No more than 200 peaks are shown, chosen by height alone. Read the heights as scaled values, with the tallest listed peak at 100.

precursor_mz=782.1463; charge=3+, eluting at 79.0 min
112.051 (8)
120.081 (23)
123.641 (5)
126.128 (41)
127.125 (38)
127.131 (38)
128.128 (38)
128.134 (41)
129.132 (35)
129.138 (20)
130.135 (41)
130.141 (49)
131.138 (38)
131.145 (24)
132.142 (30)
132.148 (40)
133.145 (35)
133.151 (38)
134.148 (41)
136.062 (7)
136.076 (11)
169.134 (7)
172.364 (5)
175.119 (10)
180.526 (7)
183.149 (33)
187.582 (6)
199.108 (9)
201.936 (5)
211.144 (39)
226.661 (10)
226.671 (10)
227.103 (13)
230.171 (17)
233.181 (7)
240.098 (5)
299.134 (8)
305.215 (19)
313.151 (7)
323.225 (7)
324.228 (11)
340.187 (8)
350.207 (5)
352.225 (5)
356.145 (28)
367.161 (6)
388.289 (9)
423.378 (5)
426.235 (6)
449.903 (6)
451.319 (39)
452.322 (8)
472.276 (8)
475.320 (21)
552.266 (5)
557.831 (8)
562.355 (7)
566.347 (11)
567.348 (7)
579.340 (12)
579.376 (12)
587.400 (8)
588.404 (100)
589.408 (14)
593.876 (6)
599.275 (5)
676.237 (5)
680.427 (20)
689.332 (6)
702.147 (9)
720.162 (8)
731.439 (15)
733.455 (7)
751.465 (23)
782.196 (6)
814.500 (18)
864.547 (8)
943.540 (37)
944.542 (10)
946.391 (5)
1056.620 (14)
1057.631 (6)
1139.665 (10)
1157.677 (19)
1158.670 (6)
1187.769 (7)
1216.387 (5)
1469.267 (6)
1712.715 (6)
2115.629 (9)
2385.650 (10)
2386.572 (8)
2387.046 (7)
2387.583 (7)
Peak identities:
ion	m/z
b3	588.404
tag reporter	130.141
tag reporter	134.148
tag reporter	128.134
tag reporter	130.135
tag reporter	126.128
tag reporter	132.148
y1	451.319
tag reporter	127.125
tag reporter	131.138
tag reporter	127.131
tag reporter	128.128
tag reporter	133.151
b6	943.540
tag reporter	129.132
tag reporter	133.145
tag reporter	132.142
int. PEE	356.145
tag reporter	131.145
y4	751.465
b2	475.320
y3	680.427
tag reporter	129.138
cleaved tag	305.215
b8	1157.677
b5	814.500
b3 M+1	589.408
b7	1056.620
y2	579.376
int. LLP	324.228
b8-H2O	1139.665
b6 M+1	944.542
y5	864.547
int. LPE	340.187
y1 M+1	452.322
y8	1187.769
y2-NH3	562.355
y4-H2O	733.455
b7 M+1	1057.631
b8 M+1	1158.670
ID: (tmtpro)-GLLPEELTPLILATQK(tmtpro)
Probability correct: 99%
Molecular formula: C96[13C]14H188N20[15N]4O30
Precursor error: -4.4 ppm
Bond coverage: 11 of 15
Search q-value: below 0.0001
From protein: Electron transfer flavoprotein subunit alpha, mitochondrial (ETFA, P13804)
Neutral mass: 2343.417 Da

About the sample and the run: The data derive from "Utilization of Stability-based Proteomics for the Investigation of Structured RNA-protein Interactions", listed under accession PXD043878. The sample comes from Homo sapiens. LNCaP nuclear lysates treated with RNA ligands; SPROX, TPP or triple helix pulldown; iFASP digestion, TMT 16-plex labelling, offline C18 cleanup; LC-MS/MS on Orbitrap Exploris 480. Recorded for this sample: strain: LNCaP; material: nuclear lysate. Proteolysis was carried out with trypsin. The measurements used Orbitrap Exploris 480 as the mass spectrometer and HCD for fragmentation.